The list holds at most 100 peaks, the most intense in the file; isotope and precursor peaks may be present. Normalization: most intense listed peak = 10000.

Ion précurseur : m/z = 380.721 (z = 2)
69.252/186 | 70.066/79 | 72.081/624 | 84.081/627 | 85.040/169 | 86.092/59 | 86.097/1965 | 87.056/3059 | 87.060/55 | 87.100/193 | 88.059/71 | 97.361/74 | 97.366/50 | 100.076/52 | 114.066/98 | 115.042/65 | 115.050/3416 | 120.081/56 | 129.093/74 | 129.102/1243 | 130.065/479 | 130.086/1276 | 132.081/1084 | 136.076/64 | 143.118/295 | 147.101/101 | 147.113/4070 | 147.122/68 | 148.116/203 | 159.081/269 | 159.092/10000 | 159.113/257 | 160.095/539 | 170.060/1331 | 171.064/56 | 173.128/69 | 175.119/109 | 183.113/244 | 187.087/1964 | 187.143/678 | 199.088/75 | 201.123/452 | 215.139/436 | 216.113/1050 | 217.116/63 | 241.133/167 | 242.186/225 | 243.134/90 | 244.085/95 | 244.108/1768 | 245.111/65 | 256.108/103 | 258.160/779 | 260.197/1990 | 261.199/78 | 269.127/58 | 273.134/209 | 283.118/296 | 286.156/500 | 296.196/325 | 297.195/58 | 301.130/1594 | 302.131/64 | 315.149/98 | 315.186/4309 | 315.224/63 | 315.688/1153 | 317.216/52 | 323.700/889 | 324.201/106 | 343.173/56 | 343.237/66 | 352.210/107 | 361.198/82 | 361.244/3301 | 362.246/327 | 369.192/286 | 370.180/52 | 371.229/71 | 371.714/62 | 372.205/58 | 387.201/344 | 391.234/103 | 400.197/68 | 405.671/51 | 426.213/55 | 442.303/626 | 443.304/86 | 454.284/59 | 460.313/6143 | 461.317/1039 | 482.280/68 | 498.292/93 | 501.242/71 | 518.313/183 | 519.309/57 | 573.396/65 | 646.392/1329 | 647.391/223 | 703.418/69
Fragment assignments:
159.092  imm W
460.313  y4
315.186  y5-17^2
147.113  y1
115.050  b2
361.244  y3
87.056  a2
260.197  y2
86.097  imm L/I
244.108  int(GW)
301.130  b3
646.392  y5
130.086  y1-17
129.102  y1-18
315.688  y5-17^2 iso1
216.113  int(GW-28)
461.317  y4 iso1
323.700  y5^2
258.160  int(WV-28)
187.143  int(TI-28)
84.081  imm K-17
442.303  y4-18
72.081  imm V
160.095  imm W iso1
286.156  int(WV)
201.123  int(VT)
215.139  int(TI)
387.201  int(WVT)
362.246  y3 iso1
283.118  b3-18
369.192  int(WVT-18)
183.113  int(VT-18)
242.186  y2-18
647.391  y5 iso1
273.134  a3
148.116  y1 iso1
87.100  imm L/I iso1
352.210  y6^2
324.201  y5^2 iso1
443.304  y4-18 iso1
261.199  y2 iso1
501.242  b5
88.059  a2 iso1
173.128  int(VT-28)
703.418  y6
400.197  b4
343.237  y3-18
245.111  int(GW) iso1
302.131  b3 iso1
217.116  int(GW-28) iso1
371.714  p-18^2
372.205  p-17^2
Interpretation: GGWVTIK (99%)
Formula: C36H57N9O9 | Backbone bonds with an ion: 6 of 6 | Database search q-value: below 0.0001 | From protein: Large ribosomal subunit protein uL3 (rplC, A1B027) | Neutral mass: 759.427 Da | Order taken from the database: none

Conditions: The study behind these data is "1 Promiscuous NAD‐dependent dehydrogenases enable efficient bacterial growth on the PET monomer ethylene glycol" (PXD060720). The sample was sourced from Paracoccus denitrificans SD1. Sample details: material: cells. Digestion: trypsin. Acquired on Orbitrap Exploris 480 with HCD.